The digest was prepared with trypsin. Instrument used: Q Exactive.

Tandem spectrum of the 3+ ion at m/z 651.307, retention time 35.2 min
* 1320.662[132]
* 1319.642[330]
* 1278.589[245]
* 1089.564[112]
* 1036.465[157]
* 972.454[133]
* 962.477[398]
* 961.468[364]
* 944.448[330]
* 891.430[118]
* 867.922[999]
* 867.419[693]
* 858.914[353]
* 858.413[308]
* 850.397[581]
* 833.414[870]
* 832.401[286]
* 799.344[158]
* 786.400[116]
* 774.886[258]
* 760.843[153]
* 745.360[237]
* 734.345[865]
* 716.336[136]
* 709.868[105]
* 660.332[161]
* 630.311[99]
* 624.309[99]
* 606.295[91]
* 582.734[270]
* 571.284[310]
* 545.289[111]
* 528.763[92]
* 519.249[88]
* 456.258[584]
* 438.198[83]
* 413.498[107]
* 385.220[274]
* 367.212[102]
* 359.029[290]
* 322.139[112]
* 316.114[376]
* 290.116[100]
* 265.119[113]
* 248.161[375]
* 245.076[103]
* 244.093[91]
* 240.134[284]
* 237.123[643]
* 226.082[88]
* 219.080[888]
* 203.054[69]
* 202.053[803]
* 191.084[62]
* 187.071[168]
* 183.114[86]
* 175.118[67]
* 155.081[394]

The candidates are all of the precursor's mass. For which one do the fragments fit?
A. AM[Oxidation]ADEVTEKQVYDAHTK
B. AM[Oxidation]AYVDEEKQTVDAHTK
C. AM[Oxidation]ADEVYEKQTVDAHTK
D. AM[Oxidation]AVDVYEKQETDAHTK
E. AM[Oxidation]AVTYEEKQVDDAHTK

Answer: A (AM[Oxidation]ADEVTEKQVYDAHTK).

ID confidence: 0.99
Annotation: y15++ M+1 at 867.922, b2+ at 219.080, y7+ at 833.414, y6+ at 734.345, y15++ at 867.419, y4+ at 456.258, y8+ M+1 at 962.477, b2-CH4SO+ at 155.081, internal-ADE at 316.114, y2+ at 248.161, y8+ at 961.468, y15-NH3++ at 858.914, y8-NH3+ at 944.448, y5+ at 571.284, y15-H2O++ at 858.413, y3+ at 385.220, internal-AD at 187.071, y11++ at 660.332, b8-CH4SO+ at 799.344, y6-H2O+ at 716.336, y9+ at 1089.564, y9++ at 545.289, y12++ at 709.868, internal-DE at 245.076, y3-H2O+ at 367.212, b3+ at 290.116, a2+ at 191.084